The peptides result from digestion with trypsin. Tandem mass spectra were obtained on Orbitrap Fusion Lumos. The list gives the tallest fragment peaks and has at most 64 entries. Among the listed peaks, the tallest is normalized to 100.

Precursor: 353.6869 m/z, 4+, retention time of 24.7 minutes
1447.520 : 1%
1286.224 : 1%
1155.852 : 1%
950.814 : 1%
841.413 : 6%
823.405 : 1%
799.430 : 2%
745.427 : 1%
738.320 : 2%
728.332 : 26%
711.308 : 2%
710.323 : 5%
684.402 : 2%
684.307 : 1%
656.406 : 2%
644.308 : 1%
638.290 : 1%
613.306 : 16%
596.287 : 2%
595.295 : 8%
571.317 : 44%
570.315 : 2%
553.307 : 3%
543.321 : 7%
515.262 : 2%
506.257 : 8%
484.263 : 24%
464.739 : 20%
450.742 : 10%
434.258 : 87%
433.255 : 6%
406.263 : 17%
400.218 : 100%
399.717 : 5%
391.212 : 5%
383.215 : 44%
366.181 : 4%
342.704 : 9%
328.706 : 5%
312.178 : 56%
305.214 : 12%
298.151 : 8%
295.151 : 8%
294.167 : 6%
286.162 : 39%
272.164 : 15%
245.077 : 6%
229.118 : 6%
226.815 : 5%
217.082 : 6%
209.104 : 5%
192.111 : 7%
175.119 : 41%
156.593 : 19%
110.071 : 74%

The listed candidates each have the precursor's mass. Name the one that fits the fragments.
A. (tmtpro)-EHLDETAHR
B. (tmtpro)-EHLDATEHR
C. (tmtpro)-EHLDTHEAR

Option A. Matched fragment ions of the b and y series: 18 for A, 13 for B and 12 for C.

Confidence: 99%
Annotated peaks:
| m/z | ion |
|---|---|
| 110.071 | H immonium |
| 156.593 | y2++ |
| 175.119 | y1 |
| 192.111 | y3++ |
| 209.104 | internal-AH |
| 217.082 | internal-DE-CO |
| 229.118 | internal-LD |
| 245.077 | internal-DE |
| 286.162 | b2++ |
| 294.167 | y2-H2O |
| 295.151 | y2-NH3 |
| 298.151 | y5-H2O++ |
| 305.214 | whole tag |
| 312.178 | y2 |
| 342.704 | b3++ |
| 383.215 | y3 |
| 391.212 | b4-H2O++ |
| 400.218 | b4++ |
| 406.263 | a1 |
| 434.258 | b1 |
| 464.739 | b5++ |
| 484.263 | y4 |
| 506.257 | b6-H2O++ |
| 515.262 | b6++ |
| 543.321 | a2 |
| 553.307 | b2-H2O |
| 571.317 | b2 |
| 595.295 | y5-H2O |
| 613.306 | y5 |
| 656.406 | a3 |
| 684.402 | b3 |
| 710.323 | y6-H2O |
| 711.308 | y6-NH3 |
| 728.332 | y6 |
| 799.430 | b4 |
| 823.405 | y7-H2O |
| 841.413 | y7 |